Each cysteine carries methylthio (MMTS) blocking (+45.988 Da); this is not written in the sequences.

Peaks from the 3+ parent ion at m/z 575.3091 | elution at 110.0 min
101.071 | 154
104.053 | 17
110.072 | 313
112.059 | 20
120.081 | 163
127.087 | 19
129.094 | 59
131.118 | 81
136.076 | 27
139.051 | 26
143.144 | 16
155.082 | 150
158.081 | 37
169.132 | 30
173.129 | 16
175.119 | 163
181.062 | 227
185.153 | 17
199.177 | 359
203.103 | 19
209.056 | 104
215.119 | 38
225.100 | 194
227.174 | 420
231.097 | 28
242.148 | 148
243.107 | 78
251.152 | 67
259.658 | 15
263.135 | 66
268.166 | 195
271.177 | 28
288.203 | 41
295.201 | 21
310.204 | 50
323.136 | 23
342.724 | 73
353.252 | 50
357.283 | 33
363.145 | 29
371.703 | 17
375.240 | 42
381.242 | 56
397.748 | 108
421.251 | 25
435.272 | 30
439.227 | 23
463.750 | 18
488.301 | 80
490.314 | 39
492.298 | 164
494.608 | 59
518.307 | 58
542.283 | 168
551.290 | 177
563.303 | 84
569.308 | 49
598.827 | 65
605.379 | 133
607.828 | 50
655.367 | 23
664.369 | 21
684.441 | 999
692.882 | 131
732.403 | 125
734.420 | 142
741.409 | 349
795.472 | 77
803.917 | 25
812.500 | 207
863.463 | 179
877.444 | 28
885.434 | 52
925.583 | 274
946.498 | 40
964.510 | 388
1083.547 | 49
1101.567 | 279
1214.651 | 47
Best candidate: QNPGLLHTEELGFLR, firm, 99%
Modifications: none
Chemical formula: C77H122N22O23
Theoretical neutral mass: 1722.9053 Da
Precursor error: +0.1 ppm
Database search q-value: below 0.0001
Residues the ladder does not order: Q1-N2
Assigned peaks: y1+ (175.119) | y2+ (288.203) | y3+ (435.272) | y4+ (492.298) | y5+ (605.379) | y6+ (734.420) | y7+ (863.463) | y8+ (964.510) | y9+ (1101.567) | y9++ (551.290) | y10+ (1214.651) | y10++ (607.828) | y11++ (664.369) | y12++ (692.882) | y13++ (741.409) | y13+++ (494.608) | b2+ (243.107) | y2-NH3+ (271.177) | y8-H2O+ (946.498) | y9-H2O++ (542.283) | y10-H2O++ (598.827) | y11-H2O++ (655.367) | y13-H2O++ (732.403) | b2-H2O+ (225.100) | b3-NH3+ (323.136) | b7-H2O++ (371.703) | a1+ (101.071) | precursor-H2O+++ (569.308) | int(PG-CO) (127.087) | int(PG) (155.082) | int(TE-CO) (203.103) | int(LL) (227.174) | int(TE) (231.097) | int(LH) (251.152) | int(PGL) (268.166) | int(PGLLH) (518.307) | H immonium (110.072) | F immonium (120.081)

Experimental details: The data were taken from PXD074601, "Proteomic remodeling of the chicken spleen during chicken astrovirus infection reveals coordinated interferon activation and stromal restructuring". Sample source (organism): Gallus gallus. The protein sample was treated with trypsin for digestion. Instrument used: Q Exactive.